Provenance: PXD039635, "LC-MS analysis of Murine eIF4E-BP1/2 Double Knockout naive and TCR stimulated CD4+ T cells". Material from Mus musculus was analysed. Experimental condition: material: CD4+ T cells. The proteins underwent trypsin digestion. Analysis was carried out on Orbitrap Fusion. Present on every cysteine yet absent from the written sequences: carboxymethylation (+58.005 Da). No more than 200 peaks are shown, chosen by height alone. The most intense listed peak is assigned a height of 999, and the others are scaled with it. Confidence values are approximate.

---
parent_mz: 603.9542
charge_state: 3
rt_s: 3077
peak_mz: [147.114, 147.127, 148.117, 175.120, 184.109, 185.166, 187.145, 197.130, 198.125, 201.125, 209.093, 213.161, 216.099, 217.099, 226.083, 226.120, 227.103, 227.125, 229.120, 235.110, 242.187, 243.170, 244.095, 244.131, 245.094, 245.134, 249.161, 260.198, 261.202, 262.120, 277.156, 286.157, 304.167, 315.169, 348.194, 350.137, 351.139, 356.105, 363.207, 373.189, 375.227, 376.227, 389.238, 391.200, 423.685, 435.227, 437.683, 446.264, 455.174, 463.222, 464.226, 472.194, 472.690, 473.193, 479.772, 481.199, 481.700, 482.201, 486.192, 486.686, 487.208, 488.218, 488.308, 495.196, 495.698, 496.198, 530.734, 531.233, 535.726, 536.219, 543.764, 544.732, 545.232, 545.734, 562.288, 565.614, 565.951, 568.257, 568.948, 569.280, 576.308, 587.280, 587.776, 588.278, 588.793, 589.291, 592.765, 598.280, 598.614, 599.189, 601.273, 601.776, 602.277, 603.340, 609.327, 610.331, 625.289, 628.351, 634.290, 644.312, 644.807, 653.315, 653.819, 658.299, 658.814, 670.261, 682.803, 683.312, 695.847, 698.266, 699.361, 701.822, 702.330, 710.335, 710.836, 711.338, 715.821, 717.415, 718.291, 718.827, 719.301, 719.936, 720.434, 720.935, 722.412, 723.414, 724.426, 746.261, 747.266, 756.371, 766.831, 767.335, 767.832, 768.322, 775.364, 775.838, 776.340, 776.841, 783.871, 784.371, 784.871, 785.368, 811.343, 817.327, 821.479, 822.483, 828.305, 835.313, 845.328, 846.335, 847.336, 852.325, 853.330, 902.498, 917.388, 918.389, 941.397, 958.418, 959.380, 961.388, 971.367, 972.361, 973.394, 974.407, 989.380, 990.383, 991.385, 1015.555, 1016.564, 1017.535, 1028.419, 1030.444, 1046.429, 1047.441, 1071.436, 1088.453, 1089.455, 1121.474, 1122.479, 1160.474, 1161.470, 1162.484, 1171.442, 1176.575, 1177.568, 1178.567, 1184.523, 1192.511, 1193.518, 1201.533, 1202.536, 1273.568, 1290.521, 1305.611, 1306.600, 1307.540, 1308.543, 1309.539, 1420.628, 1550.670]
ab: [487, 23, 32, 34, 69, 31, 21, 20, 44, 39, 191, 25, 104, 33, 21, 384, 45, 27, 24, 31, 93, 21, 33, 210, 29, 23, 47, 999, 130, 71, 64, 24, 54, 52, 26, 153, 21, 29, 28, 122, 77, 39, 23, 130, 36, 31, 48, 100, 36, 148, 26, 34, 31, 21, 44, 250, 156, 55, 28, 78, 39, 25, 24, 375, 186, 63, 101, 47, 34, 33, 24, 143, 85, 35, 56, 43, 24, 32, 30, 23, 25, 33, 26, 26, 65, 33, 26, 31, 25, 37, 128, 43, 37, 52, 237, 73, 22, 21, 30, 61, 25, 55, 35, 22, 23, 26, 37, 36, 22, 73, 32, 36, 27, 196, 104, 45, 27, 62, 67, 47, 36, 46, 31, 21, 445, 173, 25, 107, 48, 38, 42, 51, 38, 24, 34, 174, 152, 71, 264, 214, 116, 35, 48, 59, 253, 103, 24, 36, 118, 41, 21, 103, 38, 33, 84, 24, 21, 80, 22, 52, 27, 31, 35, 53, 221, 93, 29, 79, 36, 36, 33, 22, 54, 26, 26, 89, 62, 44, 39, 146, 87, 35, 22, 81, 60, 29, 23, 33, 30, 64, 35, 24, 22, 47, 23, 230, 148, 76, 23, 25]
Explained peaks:
147.114: y1
148.117: y1 isotope
185.166: internal VL-CO
201.125: internal DI-CO
213.161: internal VL
216.099: internal NE-CO
226.083: internal NE-H2O
226.120: b2-H2O
227.103: b2-NH3
227.125: b2-H2O isotope
229.120: internal DI
235.110: internal YA
242.187: y2-H2O
243.170: y2-NH3
244.095: internal NE
244.131: b2
245.134: b2 isotope
249.161: internal LY-CO
260.198: y2
261.202: y2 isotope
262.120: internal FN
277.156: internal LY
348.194: internal LYA
350.137: internal YAD
351.139: internal YAD isotope
356.105: internal CGH
363.207: a3
373.189: b3-H2O
375.227: y3
376.227: internal VLY
391.200: b3
446.264: y4
455.174: internal CGHV
463.222: internal LYAD
464.226: internal LYAD isotope
479.772: y8²⁺
486.192: b8-H2O²⁺
486.686: b8-NH3²⁺
488.218: b4-NH3
495.196: b8²⁺
495.698: b8²⁺ isotope
496.198: b8²⁺ 2nd isotope
535.726: b9-H2O²⁺
536.219: b9-NH3²⁺
544.732: b9²⁺
545.232: b9²⁺ isotope
545.734: b9²⁺ 2nd isotope
565.614: y14³⁺
565.951: y14³⁺ isotope
588.793: y10²⁺
589.291: y10²⁺ isotope
592.765: b10-NH3²⁺
598.280: precursor-NH3³⁺
598.614: precursor-NH3³⁺ isotope
601.273: b10²⁺
601.776: b10²⁺ isotope
602.277: b10²⁺ 2nd isotope
609.327: y5
610.331: y5 isotope
634.290: b5
644.312: y11-H2O²⁺
653.315: y11²⁺
653.819: y11²⁺ isotope
682.803: b11²⁺
701.822: y12-NH3²⁺
710.335: y12²⁺
710.836: y12²⁺ isotope
711.338: y12²⁺ 2nd isotope
722.412: y6
723.414: y6 isotope
766.831: b13-H2O²⁺
767.335: b13-H2O²⁺ isotope
767.832: b13-H2O²⁺ 2nd isotope
775.364: y13-NH3²⁺
775.838: b13²⁺
776.340: b13²⁺ isotope
776.841: b13²⁺ 2nd isotope
783.871: y13²⁺
784.371: y13²⁺ isotope
784.871: y13²⁺ 2nd isotope
785.368: y13²⁺ 3rd isotope
821.479: y7
822.483: y7 isotope
852.325: b7
853.330: b7 isotope
961.388: a8
971.367: b8-H2O
972.361: b8-NH3
989.380: b8
990.383: b8 isotope
991.385: b8 2nd isotope
1015.555: y9
1016.564: y9 isotope
1071.436: b9-NH3
1088.453: b9
1089.455: b9 isotope
1176.575: y10
1177.568: y10 isotope
1178.567: y10 2nd isotope
1201.533: b10
1202.536: b10 isotope
1305.611: y11
1550.670: b13
Rank 1: DKFNECGHVLYADIK (prob. 99%)
Mods: only the fixed ones
Formula: C80H120N20O26S
Theoretical neutral mass: 1808.8403 Da
Matched intensity: 68%
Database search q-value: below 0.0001
Source protein: Heterogeneous nuclear ribonucleoprotein M (Hnrnpm, Q9D0E1)
Residues: 670-684
Organism: Mus musculus